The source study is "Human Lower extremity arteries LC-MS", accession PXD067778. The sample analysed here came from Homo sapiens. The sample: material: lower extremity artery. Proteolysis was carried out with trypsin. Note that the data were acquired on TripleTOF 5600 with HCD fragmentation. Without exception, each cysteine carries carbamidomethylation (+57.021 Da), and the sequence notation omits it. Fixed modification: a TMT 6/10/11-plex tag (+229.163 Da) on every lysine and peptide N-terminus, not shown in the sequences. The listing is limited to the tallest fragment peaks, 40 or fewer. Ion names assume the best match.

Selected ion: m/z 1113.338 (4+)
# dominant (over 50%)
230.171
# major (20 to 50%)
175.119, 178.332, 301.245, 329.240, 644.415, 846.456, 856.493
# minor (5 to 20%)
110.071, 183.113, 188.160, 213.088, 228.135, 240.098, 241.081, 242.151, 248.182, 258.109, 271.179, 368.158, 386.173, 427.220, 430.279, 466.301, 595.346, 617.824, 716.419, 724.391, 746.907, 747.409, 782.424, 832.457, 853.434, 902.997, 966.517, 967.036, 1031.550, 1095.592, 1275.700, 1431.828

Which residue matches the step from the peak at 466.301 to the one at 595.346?
Gap: 129.045 | Match: glutamate (E) | Residue mass: 129.043

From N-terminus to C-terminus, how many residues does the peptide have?
34 residues.

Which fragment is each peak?
175.12: y1
430.28: y4
644.42: y6
856.49: y8
1431.83: y11
716.42: y11++
329.24: b1
466.30: b2
595.35: b3
724.39: b4
853.43: b5
427.22: b5++
966.52: b6
746.91: b10++
782.42: b11++
846.46: b12++
903.00: b13++
967.04: b14++
1031.55: b15++
1095.59: b16++
271.18: y2-NH3
617.82: b8-NH3++
301.25: a1
213.09: internal PD
228.14: internal QV
240.10: internal QE-H2O
242.15: internal LQ
258.11: internal QE
368.16: internal QEQ-H2O
386.17: internal QEQ
110.07: imm H
230.17: whole tag
747.41: b10++ 13C

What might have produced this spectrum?
VHEEEIRELQAQLQEQQVQVEMDMSKPDLTAALR (very strong, 99%)

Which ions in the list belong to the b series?
b1, b2, b3, b4, b5, b6, b10, b11, b12, b13, b14, b15 and b16.